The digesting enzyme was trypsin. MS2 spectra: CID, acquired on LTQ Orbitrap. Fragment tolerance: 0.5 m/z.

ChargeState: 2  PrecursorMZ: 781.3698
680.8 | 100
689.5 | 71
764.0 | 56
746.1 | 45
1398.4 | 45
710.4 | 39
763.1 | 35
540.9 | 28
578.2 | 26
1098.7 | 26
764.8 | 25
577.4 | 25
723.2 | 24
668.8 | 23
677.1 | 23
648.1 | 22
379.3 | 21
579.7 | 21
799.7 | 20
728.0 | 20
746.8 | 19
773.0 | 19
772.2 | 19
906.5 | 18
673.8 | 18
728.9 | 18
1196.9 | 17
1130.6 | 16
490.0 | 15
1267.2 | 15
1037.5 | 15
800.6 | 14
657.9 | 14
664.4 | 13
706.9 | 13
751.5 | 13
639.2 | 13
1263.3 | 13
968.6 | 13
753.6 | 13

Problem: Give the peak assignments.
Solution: 490.0 is y4; 577.4 is y5; 639.2 is b6-NH3; 689.5 is y12²⁺; 746.1 is y13²⁺; 772.2 is p-H2O²⁺; 906.5 is y8

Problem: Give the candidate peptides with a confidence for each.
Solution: ALNENNAEESTEIK, confident, 99%

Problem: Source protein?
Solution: YgeY family selenium metabolism-linked hydrolase (CPZ25_004560, A0A2A5TGH4), residues 222 to 235.

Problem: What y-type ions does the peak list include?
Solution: y4, y5, y8, y12 and y13.

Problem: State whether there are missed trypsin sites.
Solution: Missed sites: 0.

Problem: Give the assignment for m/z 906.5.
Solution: m/z 906.5 = y8; the last 8 residues (AEESTEIK), charge 1+.